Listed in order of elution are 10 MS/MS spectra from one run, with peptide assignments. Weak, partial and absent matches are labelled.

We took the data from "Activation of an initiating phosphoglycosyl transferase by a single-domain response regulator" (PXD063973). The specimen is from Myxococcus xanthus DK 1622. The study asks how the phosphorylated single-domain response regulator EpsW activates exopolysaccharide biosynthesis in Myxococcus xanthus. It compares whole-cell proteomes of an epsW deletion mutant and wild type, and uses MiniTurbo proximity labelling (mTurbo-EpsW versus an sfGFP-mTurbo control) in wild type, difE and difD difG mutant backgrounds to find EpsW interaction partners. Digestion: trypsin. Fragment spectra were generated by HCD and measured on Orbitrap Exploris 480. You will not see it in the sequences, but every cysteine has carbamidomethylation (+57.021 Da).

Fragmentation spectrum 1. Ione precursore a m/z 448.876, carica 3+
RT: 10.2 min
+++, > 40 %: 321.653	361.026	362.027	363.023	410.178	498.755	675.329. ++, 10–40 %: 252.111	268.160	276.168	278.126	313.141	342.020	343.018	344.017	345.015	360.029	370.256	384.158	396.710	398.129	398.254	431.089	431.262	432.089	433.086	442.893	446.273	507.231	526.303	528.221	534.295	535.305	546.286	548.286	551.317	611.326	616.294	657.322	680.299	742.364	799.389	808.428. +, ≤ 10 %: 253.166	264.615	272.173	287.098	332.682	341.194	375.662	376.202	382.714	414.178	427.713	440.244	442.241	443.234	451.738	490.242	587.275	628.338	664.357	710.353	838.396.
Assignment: ASHNPYEDNGIK, 90%
Organism: Myxococcus xanthus | Cleavage: one end was not made by the enzyme | Order taken from the database: A1-N4, N9-K12
Annotation:
b3-H2O 278.126
int. DNG 287.098
b4 410.178
y4 431.262
b5 507.231
y5 546.286
y6-H2O 657.322
y6 675.329
y7 838.396

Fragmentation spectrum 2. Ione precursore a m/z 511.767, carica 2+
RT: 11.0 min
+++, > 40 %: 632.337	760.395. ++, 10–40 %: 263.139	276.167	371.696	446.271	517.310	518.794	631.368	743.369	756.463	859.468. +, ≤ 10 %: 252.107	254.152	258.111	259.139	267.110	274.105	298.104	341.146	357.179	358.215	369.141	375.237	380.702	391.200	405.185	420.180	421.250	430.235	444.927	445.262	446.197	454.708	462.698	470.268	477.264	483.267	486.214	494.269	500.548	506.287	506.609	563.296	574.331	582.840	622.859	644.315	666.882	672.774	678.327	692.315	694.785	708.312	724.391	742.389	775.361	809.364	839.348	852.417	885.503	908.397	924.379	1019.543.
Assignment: YVQDAAVTR, 99%
Organism: Myxococcus xanthus | Cleavage: one end was not made by the enzyme | Order taken from the database: T8-R9
Annotation:
y2-NH3 259.139
b2 263.139
y2 276.167
int. DAAV 357.179
y7-H2O++ 371.696
y3 375.237
y7++ 380.702
b3 391.200
y8++ 430.235
y4 446.271
y5 517.310
y6 632.337
y7-H2O 742.389
y7-NH3 743.369
y7 760.395
y8 859.468

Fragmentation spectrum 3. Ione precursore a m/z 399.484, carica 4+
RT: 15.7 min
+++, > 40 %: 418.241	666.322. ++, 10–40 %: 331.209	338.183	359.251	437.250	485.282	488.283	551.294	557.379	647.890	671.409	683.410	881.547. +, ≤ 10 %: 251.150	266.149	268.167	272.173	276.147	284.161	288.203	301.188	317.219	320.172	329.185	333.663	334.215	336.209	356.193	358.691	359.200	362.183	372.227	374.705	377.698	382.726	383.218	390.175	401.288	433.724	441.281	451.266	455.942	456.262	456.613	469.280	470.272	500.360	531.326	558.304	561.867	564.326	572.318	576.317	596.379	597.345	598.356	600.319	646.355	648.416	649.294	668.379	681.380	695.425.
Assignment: ASAAGDIKPIPEKLGK, 85%; other, 15%
Organism: Myxococcus xanthus | Cleavage: one end was not made by the enzyme | Order taken from the database: A1-A3, G5-D6, I7-K8, P9-I10, P11-K13, L14-K16
Annotation:
y3 317.219
y6++ 336.209
y8++ 441.281
y13+++ 455.942
y10++ 561.867
y12++ 647.890
y6 671.409
y13++ 683.410
y8 881.547

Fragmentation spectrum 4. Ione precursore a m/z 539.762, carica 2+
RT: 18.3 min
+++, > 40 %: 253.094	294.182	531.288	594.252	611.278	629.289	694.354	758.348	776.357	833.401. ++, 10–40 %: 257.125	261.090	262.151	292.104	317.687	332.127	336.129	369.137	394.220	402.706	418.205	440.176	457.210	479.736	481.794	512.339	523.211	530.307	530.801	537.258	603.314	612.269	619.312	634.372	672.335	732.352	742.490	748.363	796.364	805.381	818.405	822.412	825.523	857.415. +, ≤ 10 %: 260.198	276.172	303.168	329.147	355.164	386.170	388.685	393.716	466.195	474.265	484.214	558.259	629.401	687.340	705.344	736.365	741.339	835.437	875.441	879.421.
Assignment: QQEATAFVAN, 99%
Organism: Myxococcus xanthus | Cleavage: one end was not made by the enzyme | Order taken from the database: A9-N10
Annotation:
b2 257.125
y3 303.168
int. QEA 329.147
b3-NH3 369.137
b3 386.170
b4-NH3 440.176
b4 457.210
b5 558.259
b6-H2O 611.278
b6-NH3 612.269
b6 629.289
b7-H2O 758.348
b7 776.357
y8-NH3 805.381
y8 822.412
b8-H2O 857.415
b8 875.441

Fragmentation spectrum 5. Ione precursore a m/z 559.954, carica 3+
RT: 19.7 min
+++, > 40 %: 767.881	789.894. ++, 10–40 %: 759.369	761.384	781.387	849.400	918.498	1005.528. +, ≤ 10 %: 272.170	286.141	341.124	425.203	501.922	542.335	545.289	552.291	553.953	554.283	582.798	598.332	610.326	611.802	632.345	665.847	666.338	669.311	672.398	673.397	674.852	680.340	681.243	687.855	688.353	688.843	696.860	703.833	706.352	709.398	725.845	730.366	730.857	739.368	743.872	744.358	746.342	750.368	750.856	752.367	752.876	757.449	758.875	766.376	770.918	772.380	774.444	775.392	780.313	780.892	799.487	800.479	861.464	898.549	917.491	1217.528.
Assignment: VGEEVEVVGLRPTQK and a calcium ion in place of two protons (+37.947 Da), position not fixed by the fragments, 90%
Annotation:
b3 286.141
p-H2O+++ 553.953
p-NH3+++ 554.283
y11++ 632.345
b6 681.243
y12-H2O++ 687.855
y12-NH3++ 688.353
y12++ 696.860
y13-NH3++ 752.876
y13++ 761.384
b14++ 766.376
b7 780.313
y14-H2O++ 780.892
y14-NH3++ 781.387
y14++ 789.894
y7 799.487
y8 898.549

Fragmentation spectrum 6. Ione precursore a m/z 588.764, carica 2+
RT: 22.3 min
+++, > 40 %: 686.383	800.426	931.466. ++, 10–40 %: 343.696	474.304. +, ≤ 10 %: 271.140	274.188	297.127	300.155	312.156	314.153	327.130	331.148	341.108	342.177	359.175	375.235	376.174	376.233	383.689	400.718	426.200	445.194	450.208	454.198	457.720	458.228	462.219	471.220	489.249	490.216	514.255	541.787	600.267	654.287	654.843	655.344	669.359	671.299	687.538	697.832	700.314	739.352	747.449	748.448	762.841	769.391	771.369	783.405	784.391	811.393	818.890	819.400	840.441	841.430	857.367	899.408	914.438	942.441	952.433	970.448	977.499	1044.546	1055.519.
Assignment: AAQAEEALDAMG, 90%
Organism: Myxococcus xanthus | Cleavage: one end was not made by the enzyme | Order taken from the database: A1-Q3, M11-G12
Annotation:
b3 271.140
b4 342.177
b5-NH3 454.198
b5 471.220
b6 600.267
b7 671.299
b8 784.391
b9 899.408
b10-H2O 952.433
b10 970.448

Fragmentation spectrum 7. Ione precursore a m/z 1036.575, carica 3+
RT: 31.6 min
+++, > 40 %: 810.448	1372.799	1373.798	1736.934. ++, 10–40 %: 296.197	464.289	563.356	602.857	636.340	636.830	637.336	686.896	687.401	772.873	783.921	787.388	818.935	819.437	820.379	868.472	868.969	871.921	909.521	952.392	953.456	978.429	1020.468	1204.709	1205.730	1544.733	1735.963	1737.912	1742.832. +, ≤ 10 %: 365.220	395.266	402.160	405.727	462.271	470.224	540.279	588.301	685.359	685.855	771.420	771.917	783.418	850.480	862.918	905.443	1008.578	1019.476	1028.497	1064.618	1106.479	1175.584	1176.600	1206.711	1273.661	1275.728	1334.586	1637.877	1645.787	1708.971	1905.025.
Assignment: GQSMVQRPPPPPPPVAVPAPVVVPPEVAAAR, 90%
Organism: Myxococcus xanthus | Cleavage: one end was not made by the enzyme | Order taken from the database: G1-R7, P14-V15, P20-V21, P24-R31
Annotation:
int. PVV 296.197
int. PPVA 365.220
int. PVVV 395.266
y8++ 405.727
int. PPPVA 462.271
int. PPVAV 464.289
int. PAPVVV 563.356
b11++ 588.301
y12++ 602.857
b12++ 636.830
b12++ isotope 637.336
b13++ 685.359
b13++ isotope 685.855
y14++ 686.896
y14++ isotope 687.401
b15++ 783.418
b15++ isotope 783.921
b7 787.388
y8 810.448
b16++ 818.935
b16++ isotope 819.437
b17++ 868.472
b17++ isotope 868.969
y9 909.521
y10 1008.578
b11 1175.584
y12 1204.709
y13 1275.728
y14 1372.799
y14 isotope 1373.798

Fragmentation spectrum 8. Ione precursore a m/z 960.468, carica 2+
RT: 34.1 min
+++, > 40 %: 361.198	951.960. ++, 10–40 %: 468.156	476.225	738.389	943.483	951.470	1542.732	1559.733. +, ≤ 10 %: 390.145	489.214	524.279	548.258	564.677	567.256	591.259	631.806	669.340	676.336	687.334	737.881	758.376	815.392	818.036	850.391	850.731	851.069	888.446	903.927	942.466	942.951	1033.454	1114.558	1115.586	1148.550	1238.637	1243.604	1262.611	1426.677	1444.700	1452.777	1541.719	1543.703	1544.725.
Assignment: not identified

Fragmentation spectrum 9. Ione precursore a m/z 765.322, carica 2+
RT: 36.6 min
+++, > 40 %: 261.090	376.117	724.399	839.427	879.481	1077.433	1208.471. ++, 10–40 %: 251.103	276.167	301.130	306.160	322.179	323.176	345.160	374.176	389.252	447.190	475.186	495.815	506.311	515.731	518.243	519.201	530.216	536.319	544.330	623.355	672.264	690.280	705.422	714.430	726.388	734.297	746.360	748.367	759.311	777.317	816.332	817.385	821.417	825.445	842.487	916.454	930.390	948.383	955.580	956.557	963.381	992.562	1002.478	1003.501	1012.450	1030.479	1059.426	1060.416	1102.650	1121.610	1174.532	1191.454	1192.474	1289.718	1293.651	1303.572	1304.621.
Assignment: MEDVGGTSWNMVGF, 99%
Organism: Myxococcus xanthus | Cleavage: one end was not made by the enzyme | Order taken from the database: M1-E2, G5-T7, V12-F14
Annotation:
b2 261.090
y3 322.179
int. NMV 345.160
b3 376.117
a4 447.190
b4 475.186
int. SWNM 519.201
b7-H2O 672.264
b7 690.280
b8 777.317
b9 963.381
b10-H2O 1059.426
b10-NH3 1060.416
b10 1077.433
b11-NH3 1191.454
b11 1208.471

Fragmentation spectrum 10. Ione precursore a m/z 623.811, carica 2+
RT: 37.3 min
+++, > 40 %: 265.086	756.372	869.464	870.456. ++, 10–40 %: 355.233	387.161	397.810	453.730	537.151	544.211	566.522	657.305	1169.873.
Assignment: GSDFHLVILDM, 99%
Organism: Myxococcus xanthus | Cleavage: one end was not made by the enzyme | Order taken from the database: G1-H5, D10-M11
Annotation:
y2 265.086
b5 544.211
b6 657.305
b7 756.372
b8 869.464